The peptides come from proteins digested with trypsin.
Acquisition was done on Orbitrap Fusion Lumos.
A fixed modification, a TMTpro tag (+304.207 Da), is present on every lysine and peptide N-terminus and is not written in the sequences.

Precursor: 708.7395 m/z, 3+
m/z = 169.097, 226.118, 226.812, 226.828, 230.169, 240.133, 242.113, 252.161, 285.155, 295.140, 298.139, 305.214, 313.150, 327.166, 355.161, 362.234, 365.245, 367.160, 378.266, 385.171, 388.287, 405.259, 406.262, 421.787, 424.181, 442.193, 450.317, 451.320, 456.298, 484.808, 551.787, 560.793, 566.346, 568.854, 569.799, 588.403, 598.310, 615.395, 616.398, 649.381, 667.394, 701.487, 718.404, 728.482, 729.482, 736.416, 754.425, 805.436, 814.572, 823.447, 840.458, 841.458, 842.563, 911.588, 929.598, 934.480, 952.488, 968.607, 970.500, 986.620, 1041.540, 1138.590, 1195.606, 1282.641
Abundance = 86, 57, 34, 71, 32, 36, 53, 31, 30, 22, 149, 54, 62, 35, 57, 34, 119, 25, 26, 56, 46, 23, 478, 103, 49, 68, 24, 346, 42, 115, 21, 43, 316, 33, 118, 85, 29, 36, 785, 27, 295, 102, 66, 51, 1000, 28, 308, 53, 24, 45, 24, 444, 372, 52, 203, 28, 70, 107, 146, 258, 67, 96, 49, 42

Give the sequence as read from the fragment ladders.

The precursor is at m/z 708.7395, its charge is 3+, and its neutral mass is 2123.197 Da.

y-ion series, C-terminus onward, starting at 19.018 (water plus a proton):
y1 451.320: +432.302 = K(+304.21)
y2 566.346: +115.026 = D
y3 667.394: +101.048 = T
y4 754.425: +87.031 = S
y5 841.458: +87.033 = S
y6 970.500: +129.042 = E
y7 1041.540: +71.040 = A
y8 1138.590: +97.050 = P
y9 1195.606: +57.016 = G
y10 1282.641: +87.035 = S
The gap from the last y ion to the whole peptide (MH+) is 841.56, which corresponds to a gap, not read here

b ladder (N-terminus first), start = proton (1.007):
b1 406.262: +405.255 = T with the terminal +304.21
b3 616.398: +210.136 = possibly L/I + P (order not shown)
b4 729.482: +113.084 = L/I
b5 842.563: +113.081 = L/I
b6 929.598: +87.035 = S
b7 986.620: +57.022 = G

From these steps alone: T{210.136}LLSGPAESSTDK. Read L as L or I.

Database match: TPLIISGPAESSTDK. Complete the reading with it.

- PL: calculated 210.137, observed 210.136
The peptide's calculated mass is 2123.197 Da.

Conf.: 0.99
Peaks accounted for:
- 451.32: y1
- 566.35: y2
- 667.39: y3
- 754.43: y4
- 841.46: y5
- 970.50: y6
- 1041.54: y7
- 1138.59: y8
- 569.80: y8^2
- 1195.61: y9
- 598.31: y9^2
- 1282.64: y10
- 406.26: b1
- 616.40: b3
- 729.48: b4
- 842.56: b5
- 929.60: b6
- 986.62: b7
- 649.38: y3-H2O
- 736.42: y4-H2O
- 823.45: y5-H2O
- 952.49: y6-H2O
- 560.79: y8-H2O^2
- 911.59: b6-H2O
- 968.61: b7-H2O
- 378.27: a1
- 588.40: a3
- 701.49: a4
- 814.57: a5
- 169.10: int. PA
- 226.12: int. GPA
- 242.11: int. SGP
- 298.14: int. PAE
- 313.15: int. SGPA
- 355.16: int. GPAE
- 385.17: int. PAES
- 305.21: tag ion